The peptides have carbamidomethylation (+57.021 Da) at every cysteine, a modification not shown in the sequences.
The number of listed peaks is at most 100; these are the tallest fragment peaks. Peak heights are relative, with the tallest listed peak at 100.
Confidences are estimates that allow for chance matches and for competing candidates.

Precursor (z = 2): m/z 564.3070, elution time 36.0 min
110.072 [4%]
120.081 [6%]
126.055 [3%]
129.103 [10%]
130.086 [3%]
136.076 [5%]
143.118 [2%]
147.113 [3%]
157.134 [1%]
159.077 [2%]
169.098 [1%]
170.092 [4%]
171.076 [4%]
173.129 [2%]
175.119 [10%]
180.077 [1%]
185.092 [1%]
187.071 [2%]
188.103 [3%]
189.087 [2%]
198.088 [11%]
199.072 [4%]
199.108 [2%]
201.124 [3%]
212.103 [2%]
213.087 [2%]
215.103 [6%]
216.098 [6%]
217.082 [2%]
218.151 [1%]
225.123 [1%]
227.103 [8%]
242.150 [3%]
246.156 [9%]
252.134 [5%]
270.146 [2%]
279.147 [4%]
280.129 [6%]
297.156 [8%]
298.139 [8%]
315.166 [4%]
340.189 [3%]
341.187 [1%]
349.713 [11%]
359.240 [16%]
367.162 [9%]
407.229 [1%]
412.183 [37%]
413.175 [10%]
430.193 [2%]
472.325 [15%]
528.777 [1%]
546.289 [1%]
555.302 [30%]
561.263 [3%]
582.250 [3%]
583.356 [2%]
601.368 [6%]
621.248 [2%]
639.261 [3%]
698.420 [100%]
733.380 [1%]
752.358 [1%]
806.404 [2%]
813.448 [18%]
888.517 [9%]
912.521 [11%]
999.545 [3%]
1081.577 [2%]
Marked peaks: 175.119: y1 | 185.092: int DP-CO | 188.103: a2 | 198.088: b2-H2O | 199.072: b2-NH3 | 199.108: int PE-CO | 213.087: int DP | 215.103: int VD | 216.098: b2 | 227.103: int PE | 246.156: y2 | 297.156: b3-H2O | 298.139: b3-NH3 | 315.166: b3 | 340.189: int PEI | 349.713: y6 2+ | 359.240: y3 | 407.229: y7 2+ | 412.183: b4-H2O | 430.193: b4 | 472.325: y4 | 555.302: parent-H2O 2+ | 583.356: y5-H2O | 601.368: y5 | 639.261: b6-NH3 | 698.420: y6 | 813.448: y7 | 912.521: y8 | 999.545: y9
Candidates, best first:
#1 QSVDPEIIAR (almost certain)
Calculated mass: 1126.5982 Da | Protein match: ATP-dependent zinc metalloprotease YME1L1 (YME1L1, Q96TA2) | Location: 527-536 | Organism: Homo sapiens | Measured neutral mass: 1126.599 Da

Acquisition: Organism of origin: Homo sapiens. How were the ions fragmented? By HCD.